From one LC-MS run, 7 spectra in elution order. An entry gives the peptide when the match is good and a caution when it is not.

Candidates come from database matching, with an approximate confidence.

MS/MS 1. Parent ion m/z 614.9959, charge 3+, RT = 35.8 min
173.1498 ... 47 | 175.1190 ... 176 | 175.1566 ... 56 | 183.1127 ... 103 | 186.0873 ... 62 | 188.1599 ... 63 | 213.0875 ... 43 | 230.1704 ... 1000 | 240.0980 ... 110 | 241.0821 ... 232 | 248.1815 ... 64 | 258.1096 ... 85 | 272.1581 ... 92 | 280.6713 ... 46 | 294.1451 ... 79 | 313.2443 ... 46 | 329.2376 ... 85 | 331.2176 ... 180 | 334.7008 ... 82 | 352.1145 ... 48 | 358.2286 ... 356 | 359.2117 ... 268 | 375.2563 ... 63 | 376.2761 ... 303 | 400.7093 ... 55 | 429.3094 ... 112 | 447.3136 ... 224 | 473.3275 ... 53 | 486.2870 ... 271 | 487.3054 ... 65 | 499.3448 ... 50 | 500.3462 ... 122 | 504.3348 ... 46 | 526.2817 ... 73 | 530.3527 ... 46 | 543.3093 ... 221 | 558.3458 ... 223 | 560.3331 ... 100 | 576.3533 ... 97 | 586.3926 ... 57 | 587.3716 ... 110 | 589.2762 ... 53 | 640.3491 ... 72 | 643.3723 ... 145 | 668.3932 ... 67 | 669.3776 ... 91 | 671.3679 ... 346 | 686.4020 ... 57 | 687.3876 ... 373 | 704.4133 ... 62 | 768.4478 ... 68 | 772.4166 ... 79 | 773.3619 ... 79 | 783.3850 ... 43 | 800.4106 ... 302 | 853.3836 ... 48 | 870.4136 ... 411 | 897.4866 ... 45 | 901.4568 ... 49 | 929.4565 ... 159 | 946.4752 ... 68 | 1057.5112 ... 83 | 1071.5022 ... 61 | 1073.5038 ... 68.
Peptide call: (tmt)-QQGQEEQVQ(-nh3)EAK(tmt) - 0.30 / (tmt)-QQGQEEQ(-nh3)VQEAK(tmt) - 0.05
Positional isomers that this scan does not fully resolve.
Peak assignments for the leading candidate:
230.1704 → whole tag
358.2286 → b(1)
376.2761 → y(1)
447.3136 → y(2)
486.2870 → b(2)
526.2817 → b(3)-NH3
543.3093 → b(3)
558.3458 → y(3)-H2O
576.3533 → y(3)
643.3723 → a(4)
669.3776 → y(4)-H2O
671.3679 → b(4)
687.3876 → y(4)
768.4478 → y(5)-H2O
772.4166 → a(5)
783.3850 → b(5)-NH3
800.4106 → b(5)
897.4866 → y(6)-NH3
901.4568 → a(6)
929.4565 → b(6)
1057.5112 → b(7)

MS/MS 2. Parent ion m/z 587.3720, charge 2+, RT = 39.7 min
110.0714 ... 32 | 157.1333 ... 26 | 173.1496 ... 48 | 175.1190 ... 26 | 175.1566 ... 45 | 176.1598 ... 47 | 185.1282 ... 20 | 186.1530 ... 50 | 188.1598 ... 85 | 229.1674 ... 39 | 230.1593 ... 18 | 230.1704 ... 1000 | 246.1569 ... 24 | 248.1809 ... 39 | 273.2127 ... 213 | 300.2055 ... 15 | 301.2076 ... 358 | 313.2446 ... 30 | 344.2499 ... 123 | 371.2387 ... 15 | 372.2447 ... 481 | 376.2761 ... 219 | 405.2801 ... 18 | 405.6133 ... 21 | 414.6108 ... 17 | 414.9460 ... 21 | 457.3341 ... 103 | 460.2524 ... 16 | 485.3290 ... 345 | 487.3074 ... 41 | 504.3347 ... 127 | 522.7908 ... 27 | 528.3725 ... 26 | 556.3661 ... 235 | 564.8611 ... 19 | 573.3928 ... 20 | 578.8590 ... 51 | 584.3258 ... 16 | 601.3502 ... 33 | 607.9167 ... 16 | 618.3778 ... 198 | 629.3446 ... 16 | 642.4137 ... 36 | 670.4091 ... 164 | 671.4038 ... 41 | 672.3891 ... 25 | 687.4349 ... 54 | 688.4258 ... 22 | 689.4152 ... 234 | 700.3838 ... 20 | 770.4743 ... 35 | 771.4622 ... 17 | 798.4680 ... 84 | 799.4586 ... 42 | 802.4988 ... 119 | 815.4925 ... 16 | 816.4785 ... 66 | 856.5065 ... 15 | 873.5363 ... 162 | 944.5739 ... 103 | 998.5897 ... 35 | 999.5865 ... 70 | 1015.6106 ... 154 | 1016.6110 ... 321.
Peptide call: (tmt)-AALANQK(tmt) - 0.99
Chemical formula: C46[13C]8H94N12[15N]2O14
Calculated mass: 1172.7283 Da
Precursor error: +1.0 ppm
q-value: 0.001
Peptide ends: one end was not made by the enzyme
Peak assignments:
157.1333 → int. AL-CO
185.1282 → int. AL
230.1704 → whole tag
273.2127 → a(1)
301.2076 → b(1)
344.2499 → a(2)
372.2447 → b(2)
376.2761 → y(1)
457.3341 → a(3)
485.3290 → b(3)
487.3074 → y(2)-NH3
504.3347 → y(2)
528.3725 → a(4)
556.3661 → b(4)
578.8590 → p-NH3^2
601.3502 → y(3)-NH3
618.3778 → y(3)
642.4137 → a(5)
670.4091 → b(5)
671.4038 → y(4)-H2O
672.3891 → y(4)-NH3
689.4152 → y(4)
770.4743 → a(6)
798.4680 → b(6)
802.4988 → y(5)
856.5065 → y(6)-NH3
873.5363 → y(6)

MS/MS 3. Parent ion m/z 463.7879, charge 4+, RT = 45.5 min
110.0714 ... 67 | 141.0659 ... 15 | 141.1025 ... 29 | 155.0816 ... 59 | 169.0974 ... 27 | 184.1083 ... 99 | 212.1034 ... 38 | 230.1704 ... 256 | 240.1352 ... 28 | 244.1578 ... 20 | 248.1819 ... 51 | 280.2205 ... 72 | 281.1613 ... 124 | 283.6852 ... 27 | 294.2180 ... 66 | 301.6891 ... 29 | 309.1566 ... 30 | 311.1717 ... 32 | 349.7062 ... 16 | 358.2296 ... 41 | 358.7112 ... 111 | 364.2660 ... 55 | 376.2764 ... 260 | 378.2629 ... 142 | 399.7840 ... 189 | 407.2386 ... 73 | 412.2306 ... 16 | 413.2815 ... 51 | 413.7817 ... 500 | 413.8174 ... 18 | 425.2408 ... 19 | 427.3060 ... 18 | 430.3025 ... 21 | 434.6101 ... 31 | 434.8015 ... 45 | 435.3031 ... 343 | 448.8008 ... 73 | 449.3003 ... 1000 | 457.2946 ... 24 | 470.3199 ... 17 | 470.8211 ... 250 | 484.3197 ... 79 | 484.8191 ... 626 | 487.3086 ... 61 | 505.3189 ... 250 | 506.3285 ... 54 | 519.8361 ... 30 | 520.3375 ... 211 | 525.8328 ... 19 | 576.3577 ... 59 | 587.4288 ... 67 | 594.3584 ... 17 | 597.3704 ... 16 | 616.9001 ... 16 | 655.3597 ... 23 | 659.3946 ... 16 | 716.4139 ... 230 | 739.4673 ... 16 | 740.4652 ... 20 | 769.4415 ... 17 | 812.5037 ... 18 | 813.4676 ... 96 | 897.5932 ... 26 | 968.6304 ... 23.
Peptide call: (tmt)-K(tmt)PAAAAAPGT(-h2o)AEK(tmt) - 0.90
Chemical formula: C75[13C]12H145N18[15N]3O22
Calculated mass: 1851.1187 Da
Precursor error: +2.1 ppm
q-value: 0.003
Peak assignments:
141.0659 → int. GT(-h2o)
141.1025 → int. PA-CO
155.0816 → int. PG
169.0974 → int. PA
212.1034 → int. GT(-h2o)A
230.1704 → whole tag
240.1352 → int. PAA
244.1578 → y(2)-H2O^2
294.2180 → b(1)^2
309.1566 → int. APGT(-h2o)
311.1717 → int. PAAA
349.7062 → y(5)-H2O^2
358.7112 → y(5)^2
376.2764 → y(1)
378.2629 → b(3)^2
407.2386 → y(6)^2
413.7817 → b(4)^2
449.3003 → b(5)^2
484.8191 → b(6)^2
487.3086 → y(2)-H2O
505.3189 → y(2)
520.3375 → b(7)^2
576.3577 → y(3)
587.4288 → b(1)
597.3704 → b(9)^2
659.3946 → y(4)
716.4139 → y(5)
813.4676 → y(6)
897.5932 → b(5)
968.6304 → b(6)

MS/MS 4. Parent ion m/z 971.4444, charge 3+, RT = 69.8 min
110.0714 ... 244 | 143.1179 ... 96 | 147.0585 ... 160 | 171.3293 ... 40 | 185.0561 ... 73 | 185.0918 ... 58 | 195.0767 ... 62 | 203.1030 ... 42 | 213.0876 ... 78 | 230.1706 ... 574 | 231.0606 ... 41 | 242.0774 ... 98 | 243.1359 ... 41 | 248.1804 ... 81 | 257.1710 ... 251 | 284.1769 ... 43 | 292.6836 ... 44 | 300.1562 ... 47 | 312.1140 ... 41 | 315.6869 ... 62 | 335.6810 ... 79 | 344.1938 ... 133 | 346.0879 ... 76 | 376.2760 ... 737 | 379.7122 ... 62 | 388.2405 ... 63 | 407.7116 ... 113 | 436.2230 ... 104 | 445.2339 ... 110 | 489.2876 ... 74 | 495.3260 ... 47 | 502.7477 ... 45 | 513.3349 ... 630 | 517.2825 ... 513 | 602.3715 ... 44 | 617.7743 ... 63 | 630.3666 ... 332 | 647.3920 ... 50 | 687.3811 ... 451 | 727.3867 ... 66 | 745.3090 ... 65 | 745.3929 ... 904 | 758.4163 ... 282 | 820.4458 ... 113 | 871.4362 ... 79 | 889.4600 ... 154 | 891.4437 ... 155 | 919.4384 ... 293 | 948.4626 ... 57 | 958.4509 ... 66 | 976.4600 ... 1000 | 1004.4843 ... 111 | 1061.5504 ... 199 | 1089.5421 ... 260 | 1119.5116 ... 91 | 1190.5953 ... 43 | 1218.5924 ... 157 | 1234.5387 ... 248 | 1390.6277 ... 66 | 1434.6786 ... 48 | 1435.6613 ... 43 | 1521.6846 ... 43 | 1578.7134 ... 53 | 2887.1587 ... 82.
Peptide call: [+229.1629]-GTELDC[+71.0371]GIETDSGVDDDMAC[+71.0371]HK[+229.1629] via the M+1 peak - 0.90
Peak assignments:
110.0714 → imm(H)
230.1706 → whole tag
231.0606 → int. DD
243.1359 → int. EL
257.1710 → y(2)^2
300.1562 → int. GIE
312.1140 → int. C[+71.0371]H
335.6810 → y(3)-NH3^2
344.1938 → y(3)^2
346.0879 → int. DDD
376.2760 → y(1)
379.7122 → y(4)^2
388.2405 → b(2)
445.2339 → y(5)^2
489.2876 → a(3)
495.3260 → y(2)-H2O
502.7477 → y(6)^2
513.3349 → y(2)
517.2825 → b(3)
602.3715 → a(4)
617.7743 → y(8)^2
630.3666 → b(4)
687.3811 → y(3)
727.3867 → b(5)-H2O
745.3929 → b(5)
758.4163 → y(4)
889.4600 → y(5)
891.4437 → a(6)
919.4384 → b(6)
948.4626 → a(7)
958.4509 → b(7)-H2O
976.4600 → b(7)
1004.4843 → y(6)
1061.5504 → a(8)
1089.5421 → b(8)
1119.5116 → y(7)
1190.5953 → a(9)
1218.5924 → b(9)
1234.5387 → y(8)
1390.6277 → y(10)
1521.6846 → b(12)
1578.7134 → b(13)

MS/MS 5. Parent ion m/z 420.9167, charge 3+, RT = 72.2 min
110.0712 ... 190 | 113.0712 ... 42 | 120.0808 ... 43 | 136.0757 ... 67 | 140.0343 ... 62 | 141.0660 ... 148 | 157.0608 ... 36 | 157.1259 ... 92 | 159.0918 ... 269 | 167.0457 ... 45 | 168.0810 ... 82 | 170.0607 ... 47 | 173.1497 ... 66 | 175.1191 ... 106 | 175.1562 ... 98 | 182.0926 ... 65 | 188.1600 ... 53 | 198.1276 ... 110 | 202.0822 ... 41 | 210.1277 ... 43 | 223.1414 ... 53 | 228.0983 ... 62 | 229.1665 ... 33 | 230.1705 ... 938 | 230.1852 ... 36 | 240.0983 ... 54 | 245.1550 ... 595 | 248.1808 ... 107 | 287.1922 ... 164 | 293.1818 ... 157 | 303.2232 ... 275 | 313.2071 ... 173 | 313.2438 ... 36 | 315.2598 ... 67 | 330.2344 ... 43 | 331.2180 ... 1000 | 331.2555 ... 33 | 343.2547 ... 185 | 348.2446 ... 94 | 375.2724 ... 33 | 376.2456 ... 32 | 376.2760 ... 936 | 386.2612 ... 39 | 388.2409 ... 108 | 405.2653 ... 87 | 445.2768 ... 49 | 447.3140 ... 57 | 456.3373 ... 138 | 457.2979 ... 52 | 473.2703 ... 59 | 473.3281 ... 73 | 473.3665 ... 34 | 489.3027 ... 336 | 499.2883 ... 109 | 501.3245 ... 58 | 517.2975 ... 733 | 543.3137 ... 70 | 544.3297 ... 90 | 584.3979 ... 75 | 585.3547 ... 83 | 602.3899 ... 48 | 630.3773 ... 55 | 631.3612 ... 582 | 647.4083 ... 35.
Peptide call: (tmt)-TWLDS(-h2o)AK(tmt) - 0.50 / (tmt)-TWLD(-h2o)SAK(tmt) - 0.40
Positional isomers that this scan does not fully resolve.
Peak assignments for the leading candidate:
113.0712 → int. S(-h2o)A-CO
141.0660 → int. S(-h2o)A
159.0918 → imm(W)
230.1705 → whole tag
303.2232 → a(1)
331.2180 → b(1)
376.2760 → y(1)
447.3140 → y(2)
489.3027 → a(2)
499.2883 → b(2)-H2O
517.2975 → b(2)
602.3899 → a(3)
630.3773 → b(3)
631.3612 → y(4)

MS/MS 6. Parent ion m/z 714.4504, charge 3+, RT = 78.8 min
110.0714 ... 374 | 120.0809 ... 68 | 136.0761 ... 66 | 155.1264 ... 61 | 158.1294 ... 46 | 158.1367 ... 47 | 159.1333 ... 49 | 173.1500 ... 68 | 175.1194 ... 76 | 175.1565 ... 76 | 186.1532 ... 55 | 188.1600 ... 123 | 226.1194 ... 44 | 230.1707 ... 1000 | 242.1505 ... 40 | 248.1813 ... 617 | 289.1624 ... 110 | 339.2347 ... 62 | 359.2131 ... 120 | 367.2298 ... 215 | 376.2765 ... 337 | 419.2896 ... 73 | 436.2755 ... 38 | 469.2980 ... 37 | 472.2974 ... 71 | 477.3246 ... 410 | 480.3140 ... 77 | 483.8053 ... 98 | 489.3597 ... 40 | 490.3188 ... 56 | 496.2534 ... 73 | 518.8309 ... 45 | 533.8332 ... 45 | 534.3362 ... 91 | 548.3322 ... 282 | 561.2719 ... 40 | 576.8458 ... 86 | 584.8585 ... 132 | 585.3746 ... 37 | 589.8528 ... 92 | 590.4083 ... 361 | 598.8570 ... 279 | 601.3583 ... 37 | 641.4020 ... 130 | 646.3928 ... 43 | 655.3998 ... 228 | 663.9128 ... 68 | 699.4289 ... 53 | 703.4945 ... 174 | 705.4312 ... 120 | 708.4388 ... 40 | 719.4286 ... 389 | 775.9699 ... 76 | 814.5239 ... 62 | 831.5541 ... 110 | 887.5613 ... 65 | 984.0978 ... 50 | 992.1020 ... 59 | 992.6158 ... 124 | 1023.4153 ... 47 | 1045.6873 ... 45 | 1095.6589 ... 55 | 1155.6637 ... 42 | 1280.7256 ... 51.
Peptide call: (tmt)-HLK(tmt)EETIQIITK(tmt) via the M+1 peak - 0.99
Chemical formula: C89[13C]12H173N20[15N]3O26
Calculated mass: 2139.3236 Da
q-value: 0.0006
Peak assignments:
110.0714 → imm(H)
230.1707 → whole tag
242.1505 → int. IQ
339.2347 → a(1)
367.2298 → b(1)
376.2765 → y(1)
419.2896 → b(3)^2
477.3246 → y(2)
480.3140 → b(2)
548.3322 → b(5)^2
589.8528 → b(6)-H2O^2
590.4083 → y(3)
598.8570 → b(6)^2
646.3928 → b(7)-H2O^2
655.3998 → b(7)^2
703.4945 → y(4)
708.4388 → p-NH3^3
719.4286 → b(8)^2
775.9699 → b(9)^2
814.5239 → y(5)-NH3
831.5541 → y(5)
887.5613 → y(11)^2
1045.6873 → y(7)
1095.6589 → b(5)

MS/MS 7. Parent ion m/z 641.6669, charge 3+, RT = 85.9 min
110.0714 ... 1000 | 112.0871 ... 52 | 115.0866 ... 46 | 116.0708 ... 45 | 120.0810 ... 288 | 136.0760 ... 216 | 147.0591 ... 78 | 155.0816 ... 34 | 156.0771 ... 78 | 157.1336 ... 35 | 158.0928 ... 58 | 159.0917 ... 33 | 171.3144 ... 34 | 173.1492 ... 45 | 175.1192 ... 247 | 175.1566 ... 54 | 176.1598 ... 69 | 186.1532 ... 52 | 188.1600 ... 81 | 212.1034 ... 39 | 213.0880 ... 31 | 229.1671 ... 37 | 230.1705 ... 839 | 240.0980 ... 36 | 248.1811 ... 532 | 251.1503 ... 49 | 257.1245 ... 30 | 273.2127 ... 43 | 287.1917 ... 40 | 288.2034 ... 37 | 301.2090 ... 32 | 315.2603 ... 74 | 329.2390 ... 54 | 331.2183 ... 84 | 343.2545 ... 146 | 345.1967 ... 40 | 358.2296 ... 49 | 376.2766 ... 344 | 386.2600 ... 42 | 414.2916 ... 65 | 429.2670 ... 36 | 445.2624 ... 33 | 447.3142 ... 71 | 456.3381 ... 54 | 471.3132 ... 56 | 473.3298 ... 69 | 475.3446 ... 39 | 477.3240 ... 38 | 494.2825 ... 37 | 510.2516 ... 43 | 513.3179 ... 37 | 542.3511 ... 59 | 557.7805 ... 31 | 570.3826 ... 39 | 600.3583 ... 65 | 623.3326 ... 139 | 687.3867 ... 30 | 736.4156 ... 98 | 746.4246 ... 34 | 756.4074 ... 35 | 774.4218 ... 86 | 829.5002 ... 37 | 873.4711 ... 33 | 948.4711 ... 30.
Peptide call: [+229.1629]-LQESSC[+71.0371]THLLGFMR via the M+1 peak - 0.90
Peak assignments:
110.0714 → imm(H)
112.0871 → imm(R-NH3)
120.0810 → imm(F)
158.0928 → y(1)-NH3
175.1192 → y(1)
230.1705 → whole tag
315.2603 → a(1)
343.2545 → b(1)
471.3132 → b(2)
510.2516 → y(4)
600.3583 → b(3)
623.3326 → y(5)
687.3867 → b(4)
736.4156 → y(6)
746.4246 → a(5)
756.4074 → b(5)-H2O
774.4218 → b(5)
873.4711 → y(7)
948.4711 → b(6)

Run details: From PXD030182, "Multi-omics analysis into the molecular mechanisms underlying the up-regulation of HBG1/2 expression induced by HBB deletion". Origin (species): Homo sapiens. The study asks how homozygous knockout of HBB in the human erythroid progenitor cell line HUDEP2 leads to up-regulation of HBG1/2 (fetal globin). Wild-type and HBB-knockout cells (three biological replicates each) were compared by ATAC-seq, RNA-seq, TMT-labelled proteomics and TiO2-enriched phosphoproteomics. For digestion, trypsin was used. Acquisition: HCD on LTQ Orbitrap.